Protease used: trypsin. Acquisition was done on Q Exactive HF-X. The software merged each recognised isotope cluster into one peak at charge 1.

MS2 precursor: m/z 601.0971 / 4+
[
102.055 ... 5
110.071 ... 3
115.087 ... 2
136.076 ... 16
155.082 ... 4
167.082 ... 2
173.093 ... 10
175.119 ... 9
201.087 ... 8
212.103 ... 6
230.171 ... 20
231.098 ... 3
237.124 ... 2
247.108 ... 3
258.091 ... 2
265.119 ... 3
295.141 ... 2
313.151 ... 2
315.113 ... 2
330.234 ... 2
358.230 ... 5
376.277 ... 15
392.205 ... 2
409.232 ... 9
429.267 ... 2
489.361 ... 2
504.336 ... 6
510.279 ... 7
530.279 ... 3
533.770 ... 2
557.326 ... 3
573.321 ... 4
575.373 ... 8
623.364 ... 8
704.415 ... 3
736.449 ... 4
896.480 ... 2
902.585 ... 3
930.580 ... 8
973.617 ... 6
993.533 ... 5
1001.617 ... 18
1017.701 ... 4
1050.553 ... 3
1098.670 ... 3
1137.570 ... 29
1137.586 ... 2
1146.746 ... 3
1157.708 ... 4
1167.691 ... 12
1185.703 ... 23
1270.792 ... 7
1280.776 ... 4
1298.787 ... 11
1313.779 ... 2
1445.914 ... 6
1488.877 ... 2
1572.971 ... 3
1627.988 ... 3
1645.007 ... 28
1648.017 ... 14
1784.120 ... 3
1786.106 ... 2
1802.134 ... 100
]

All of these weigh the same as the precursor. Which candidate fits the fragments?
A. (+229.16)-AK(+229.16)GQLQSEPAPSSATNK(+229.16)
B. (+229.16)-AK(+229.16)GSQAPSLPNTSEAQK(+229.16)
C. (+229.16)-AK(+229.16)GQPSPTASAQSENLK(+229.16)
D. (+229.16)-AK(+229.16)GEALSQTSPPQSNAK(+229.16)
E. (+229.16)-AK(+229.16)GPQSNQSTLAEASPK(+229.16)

Final answer: B, (+229.16)-AK(+229.16)GSQAPSLPNTSEAQK(+229.16). Matched ions (b and y): 1 for A, 9 for B, 2 for C, 1 for D and 1 for E.

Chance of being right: 99%
Peak identities: immonium E (102.055), intact tag (230.171), int(PNT-H2O) (295.141), int(PNT) (313.151), y1 (376.277), y2 (504.336), y3 (575.373), y4 (704.415), a5 (902.585), b5 (930.580), a6 (973.617), b6 (1001.617), b7 (1098.670), a8 (1157.708), b8-H2O (1167.691), b8 (1185.703), a9 (1270.792), b9-H2O (1280.776), b9 (1298.787)